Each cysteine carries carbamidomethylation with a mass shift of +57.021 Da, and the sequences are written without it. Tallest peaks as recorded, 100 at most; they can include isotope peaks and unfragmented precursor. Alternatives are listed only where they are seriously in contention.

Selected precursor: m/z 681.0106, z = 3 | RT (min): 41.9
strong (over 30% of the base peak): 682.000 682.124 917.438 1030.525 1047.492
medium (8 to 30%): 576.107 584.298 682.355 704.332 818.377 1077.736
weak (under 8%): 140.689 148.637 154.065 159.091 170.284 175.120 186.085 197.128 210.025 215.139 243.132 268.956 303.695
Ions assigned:
y9 1030.525
y8 917.438
y7 818.377
y6 704.332
y10²⁺ 584.298
a2 215.139
int. PV 197.128
b2 243.132
y1 175.120
Plausible peptides: {"ELSANYPVHLVNSVNNDR": 0.90}
Calculated mass: 2040.0025 Da | Mass error: +3.7 ppm | Explained intensity: 53% | Cleavages seen: 7 of 17 | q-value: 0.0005 | From protein: Threonine synthase (thrC, A0AAI8ZHL0) | Position in protein: 144-161 | Order not shown by the fragments: E1-L2, S3-V8, S13-D17

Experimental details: The sample was sourced from Clavibacter nebraskensis NCPPB 2581. Sample details: material: bacterial secretome; strain: DOAB232 (weakly aggressive); medium: tomato xylem sap (non-host). The peptides come from proteins digested with trypsin. Measurements were performed with Q Exactive as the instrument.